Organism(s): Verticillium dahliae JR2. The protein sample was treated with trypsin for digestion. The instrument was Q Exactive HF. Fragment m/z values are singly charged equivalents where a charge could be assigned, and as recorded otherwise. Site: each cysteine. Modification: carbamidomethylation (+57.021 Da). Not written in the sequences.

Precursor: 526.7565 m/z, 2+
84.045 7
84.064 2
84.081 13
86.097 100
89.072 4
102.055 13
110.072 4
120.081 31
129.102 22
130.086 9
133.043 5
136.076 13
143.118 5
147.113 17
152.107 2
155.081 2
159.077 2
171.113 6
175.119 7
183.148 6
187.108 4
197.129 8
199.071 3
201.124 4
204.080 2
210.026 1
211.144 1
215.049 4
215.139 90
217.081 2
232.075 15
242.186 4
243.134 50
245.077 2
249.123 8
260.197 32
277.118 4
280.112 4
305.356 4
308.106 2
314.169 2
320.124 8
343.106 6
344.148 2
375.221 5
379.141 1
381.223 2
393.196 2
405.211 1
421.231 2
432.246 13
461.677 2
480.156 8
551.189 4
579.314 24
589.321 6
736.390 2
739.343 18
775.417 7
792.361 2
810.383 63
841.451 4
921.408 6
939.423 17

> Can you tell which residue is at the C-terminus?
Lysine, K.

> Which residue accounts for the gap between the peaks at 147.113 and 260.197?
That is a gap of 113.084, so it matches leucine or isoleucine (L/I) (residue mass 113.084).

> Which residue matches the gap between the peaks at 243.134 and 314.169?
Delta = 71.035; match: alanine (A) (residue mass 71.037).

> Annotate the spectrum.
147.113 [y1 +K] | 260.197 [y2 +L] | 375.221 [y3 +D] | 432.246 [y4 +G] | 579.314 [y5 +F] | 739.343 [y6 +C] | 810.383 [y7 +A] | 939.423 [y8 +E] | 243.134 [b2 +LE] | 314.169 [b3 +A] | 129.102 [y1-H2O] | 130.086 [y1-NH3] | 242.186 [y2-H2O] | 921.408 [y8-H2O] | 215.139 [a2] | 204.080 [int AC-CO] | 232.075 [int AC] | 280.112 [int CF-CO] | 308.106 [int CF] | 320.124 [int FGD] | 379.141 [int ACF] | 480.156 [int CFGD] | 84.045 [imm(E-H2O)] | 84.081 [imm(K-NH3)] | 86.097 [imm(L/I)] | 102.055 [imm(E)] | 120.081 [imm(F)] | 133.043 [imm(C(cam))]

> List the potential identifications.
LEACFGDLK
ID confidence: 99%

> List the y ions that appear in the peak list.
y1, y2, y3, y4, y5, y6, y7 and y8.